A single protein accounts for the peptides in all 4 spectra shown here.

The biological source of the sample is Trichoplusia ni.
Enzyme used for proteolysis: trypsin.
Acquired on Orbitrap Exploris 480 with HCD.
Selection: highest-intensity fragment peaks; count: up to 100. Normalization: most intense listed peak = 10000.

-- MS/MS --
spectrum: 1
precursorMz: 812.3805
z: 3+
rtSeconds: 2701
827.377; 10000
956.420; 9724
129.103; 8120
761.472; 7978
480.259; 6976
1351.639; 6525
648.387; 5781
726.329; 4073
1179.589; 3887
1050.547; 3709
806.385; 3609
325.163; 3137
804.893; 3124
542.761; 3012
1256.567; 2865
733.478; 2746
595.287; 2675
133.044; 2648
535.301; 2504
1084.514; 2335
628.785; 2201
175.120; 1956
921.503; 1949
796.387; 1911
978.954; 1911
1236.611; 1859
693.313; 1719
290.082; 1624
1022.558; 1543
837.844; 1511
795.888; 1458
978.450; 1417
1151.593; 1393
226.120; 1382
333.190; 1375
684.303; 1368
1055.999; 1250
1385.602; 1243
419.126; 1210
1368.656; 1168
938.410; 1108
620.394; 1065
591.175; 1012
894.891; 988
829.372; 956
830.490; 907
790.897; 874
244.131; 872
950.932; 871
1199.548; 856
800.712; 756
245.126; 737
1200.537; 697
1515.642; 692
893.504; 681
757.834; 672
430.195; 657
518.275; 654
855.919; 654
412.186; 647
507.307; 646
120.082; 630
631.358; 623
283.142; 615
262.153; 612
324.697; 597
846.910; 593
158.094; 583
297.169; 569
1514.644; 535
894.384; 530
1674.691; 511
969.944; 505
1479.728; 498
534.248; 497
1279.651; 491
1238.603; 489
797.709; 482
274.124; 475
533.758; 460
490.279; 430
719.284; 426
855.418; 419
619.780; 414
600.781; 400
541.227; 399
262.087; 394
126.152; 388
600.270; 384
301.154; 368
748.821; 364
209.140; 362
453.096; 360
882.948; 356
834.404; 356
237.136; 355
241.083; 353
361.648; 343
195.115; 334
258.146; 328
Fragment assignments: y1 = 175.120, y2 = 262.153, y3 = 333.190, y4 = 480.259, y5 = 595.287, y6 = 726.329, y7 = 827.377, y8 = 956.420, y9 = 1084.514, y9++ = 542.761, y10 = 1199.548, y10++ = 600.270, y11 = 1256.567, y11++ = 628.785, y12 = 1385.602, y12++ = 693.313, y13 = 1514.644, y13++ = 757.834, y14 = 1674.691, y14++ = 837.844, y15++ = 894.384, y16++ = 950.932, y18++ = 1055.999, b3 = 325.163, b5 = 535.301, b6 = 648.387, b6++ = 324.697, b7 = 761.472, b8 = 921.503, b9 = 1050.547, b10 = 1179.589, b11 = 1236.611, b12 = 1351.639, b13 = 1479.728, b14++ = 804.893, b15++ = 855.418, b17++ = 978.450, y1-NH3 = 158.094, y2-NH3 = 245.126, y8-H2O = 938.410, y9-H2O++ = 533.758, y9-NH3++ = 534.248, y11-H2O++ = 619.780, y12-H2O++ = 684.303, y13-H2O++ = 748.821, b5-NH3 = 518.275, b6-NH3 = 631.358, b14-H2O++ = 795.888, b14-NH3++ = 796.387, b15-NH3++ = 846.910, b17-NH3++ = 969.944, a3 = 297.169, a5 = 507.307, a6 = 620.394, a7 = 733.478, a8 = 893.504, a9 = 1022.558, a10 = 1151.593, p-H2O+++ = 806.385, DK internal = 244.131, KE internal = 258.146, C[+57.0215]E-CO internal = 262.087, IC[+57.0215] internal = 274.124, C[+57.0215]E internal = 290.082, GDK internal = 301.154, C[+57.0215]EE internal = 419.126, EGDK internal = 430.195, imm F = 120.082, imm C(cam) = 133.044, b15++ M+1 = 855.919, y15++ M+1 = 894.891, b17++ M+1 = 978.954, y13 M+1 = 1515.642
Best candidate: [-17.0265]-QGRPILIC[+57.0215]EEGDKETMDFASR
Assignment confidence: 99%
Also possible: nothing close

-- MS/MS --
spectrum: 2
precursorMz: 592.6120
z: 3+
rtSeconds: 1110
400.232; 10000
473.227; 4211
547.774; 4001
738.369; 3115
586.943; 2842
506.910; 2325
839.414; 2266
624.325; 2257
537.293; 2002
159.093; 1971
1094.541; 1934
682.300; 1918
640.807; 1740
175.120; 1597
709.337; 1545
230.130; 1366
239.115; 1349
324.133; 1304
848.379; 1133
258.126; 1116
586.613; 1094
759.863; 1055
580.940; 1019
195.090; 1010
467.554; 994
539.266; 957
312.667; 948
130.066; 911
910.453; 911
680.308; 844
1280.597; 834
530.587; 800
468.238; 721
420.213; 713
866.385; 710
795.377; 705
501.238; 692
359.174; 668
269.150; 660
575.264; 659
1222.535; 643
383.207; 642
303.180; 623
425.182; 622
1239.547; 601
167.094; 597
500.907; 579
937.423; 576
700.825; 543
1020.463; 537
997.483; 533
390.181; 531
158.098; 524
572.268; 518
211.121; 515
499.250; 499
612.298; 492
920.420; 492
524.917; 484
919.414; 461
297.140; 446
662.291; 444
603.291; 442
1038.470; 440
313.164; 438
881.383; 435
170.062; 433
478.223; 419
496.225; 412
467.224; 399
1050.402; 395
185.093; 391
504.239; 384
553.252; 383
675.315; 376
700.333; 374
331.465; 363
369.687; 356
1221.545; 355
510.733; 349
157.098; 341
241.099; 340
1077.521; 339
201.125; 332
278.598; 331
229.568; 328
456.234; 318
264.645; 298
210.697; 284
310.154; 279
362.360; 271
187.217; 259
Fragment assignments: y1 = 175.120, y2 = 303.180, y3 = 400.232, y4 = 537.293, y4++ = 269.150, y5 = 624.325, y5++ = 312.667, y6 = 738.369, y6++ = 369.687, y7 = 839.414, y7++ = 420.213, y8 = 910.453, y9 = 997.483, y9++ = 499.250, y10 = 1094.541, y10++ = 547.774, y11++ = 612.298, y12 = 1280.597, y12++ = 640.807, y13++ = 709.337, y13+++ = 473.227, y14++ = 759.863, y14+++ = 506.910, y15++ = 795.377, y15+++ = 530.587, b2 = 258.126, b3 = 359.174, b5 = 553.252, b6 = 682.300, b7++ = 390.181, b8 = 866.385, b9 = 937.423, b10 = 1038.470, b12 = 1239.547, y3-NH3 = 383.207, y10-NH3 = 1077.521, y10-NH3++ = 539.266, y11-H2O++ = 603.291, y13-H2O++ = 700.333, y13-NH3++ = 700.825, b4-H2O = 478.223, b8-H2O = 848.379, b9-H2O = 919.414, b10-H2O = 1020.463, b10-H2O++ = 510.733, b12-H2O = 1221.545, a2 = 230.130, p-H2O+++ = 586.613, p-NH3+++ = 586.943, PS-CO internal = 157.098, HG-CO internal = 167.094, PS internal = 185.093, HG internal = 195.090, TH-CO internal = 211.121, TH internal = 239.115, ATH internal = 310.154, HGE internal = 324.133, THGE internal = 425.182, imm W = 159.093, b9-H2O M+1 = 920.420
Best candidate: WATHGEPSATNSHPQR
Assignment confidence: 99%
Also possible: nothing close

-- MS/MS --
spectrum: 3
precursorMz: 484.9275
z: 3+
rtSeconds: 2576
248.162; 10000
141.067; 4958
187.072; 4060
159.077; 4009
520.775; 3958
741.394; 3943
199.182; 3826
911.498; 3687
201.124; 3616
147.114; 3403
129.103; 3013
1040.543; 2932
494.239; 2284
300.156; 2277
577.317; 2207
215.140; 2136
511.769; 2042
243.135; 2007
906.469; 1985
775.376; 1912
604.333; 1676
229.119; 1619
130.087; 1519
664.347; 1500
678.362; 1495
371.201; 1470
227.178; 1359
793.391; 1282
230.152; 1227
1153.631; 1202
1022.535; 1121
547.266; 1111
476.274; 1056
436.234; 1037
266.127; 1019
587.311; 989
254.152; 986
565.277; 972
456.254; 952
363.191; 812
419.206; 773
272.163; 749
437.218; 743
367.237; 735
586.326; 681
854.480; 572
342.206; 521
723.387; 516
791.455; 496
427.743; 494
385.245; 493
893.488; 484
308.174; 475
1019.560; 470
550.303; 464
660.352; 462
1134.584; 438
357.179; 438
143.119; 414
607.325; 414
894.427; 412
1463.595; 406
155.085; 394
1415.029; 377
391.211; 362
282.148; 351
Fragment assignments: y1 = 147.114, y2 = 248.162, y3 = 363.191, y4 = 476.274, y5 = 604.333, y6 = 741.394, y6++ = 371.201, y7 = 854.480, y7++ = 427.743, y8 = 911.498, y8++ = 456.254, y9 = 1040.543, y9++ = 520.775, y10 = 1153.631, y10++ = 577.317, b2 = 187.072, b3 = 300.156, y1-H2O = 129.103, y1-NH3 = 130.087, y2-H2O = 230.152, y5-H2O = 586.326, y5-NH3 = 587.311, y6-H2O = 723.387, y8-H2O = 893.488, y9-H2O = 1022.535, y9-H2O++ = 511.769, b3-H2O = 282.148, a2 = 159.077, a3 = 272.163, II-CO internal = 199.182, DI-CO internal = 201.124, IE-CO internal = 215.140, II internal = 227.178, DI internal = 229.119, IE internal = 243.135, HQ internal = 266.127, GLH internal = 308.174, DII internal = 342.206, QLD internal = 357.179, GLHQ internal = 436.234, EGLH internal = 437.218, HQLD internal = 494.239
Best candidate: ADIIEGLHQLDTK
Assignment confidence: 99%
Also possible: nothing close

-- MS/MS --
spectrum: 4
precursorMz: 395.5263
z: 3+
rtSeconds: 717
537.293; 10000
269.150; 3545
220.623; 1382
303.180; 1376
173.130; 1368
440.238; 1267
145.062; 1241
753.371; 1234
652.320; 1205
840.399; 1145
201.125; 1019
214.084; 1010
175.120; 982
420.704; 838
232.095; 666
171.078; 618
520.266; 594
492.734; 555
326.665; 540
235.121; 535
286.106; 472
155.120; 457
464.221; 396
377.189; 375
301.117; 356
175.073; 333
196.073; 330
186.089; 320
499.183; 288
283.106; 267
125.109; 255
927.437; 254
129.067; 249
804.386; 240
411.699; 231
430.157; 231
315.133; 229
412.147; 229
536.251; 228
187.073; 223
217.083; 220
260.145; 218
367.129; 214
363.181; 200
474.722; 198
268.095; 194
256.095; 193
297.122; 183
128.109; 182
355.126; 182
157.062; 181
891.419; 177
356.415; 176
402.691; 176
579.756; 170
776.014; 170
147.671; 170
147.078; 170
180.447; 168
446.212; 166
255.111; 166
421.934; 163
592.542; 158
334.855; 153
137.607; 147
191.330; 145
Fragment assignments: y1 = 175.120, y2 = 303.180, y3 = 440.238, y3++ = 220.623, y4 = 537.293, y4++ = 269.150, y5 = 652.320, y5++ = 326.665, y6 = 753.371, y6++ = 377.189, y7 = 840.399, y7++ = 420.704, y8 = 927.437, y8++ = 464.221, y9++ = 492.734, y10++ = 536.251, b2 = 201.125, y4-NH3 = 520.266, y7-H2O++ = 411.699, a2 = 173.130, SG internal = 145.062, SS-CO internal = 147.078, SS-H2O internal = 157.062, SS internal = 175.073, SGS-H2O internal = 214.084, TD internal = 217.083, SGS internal = 232.095, PH internal = 235.121, PHQ internal = 363.181
Best candidate: LSGSSTDPHQR
Assignment confidence: 99%
Also possible: nothing close

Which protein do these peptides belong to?
glutamine--fructose-6-phosphate transaminase (isomerizing) (LOC113492741, A0A7E5VD55).

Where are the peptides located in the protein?
WATHGEPSATNSHPQR (90-105), LSGSSTDPHQR (287-297), ADIIEGLHQLDTK (497-509), QGRPILICEEGDKETMDFASR (606-626).

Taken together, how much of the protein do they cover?
They cover 9% of the protein, 61 of its 674 residues.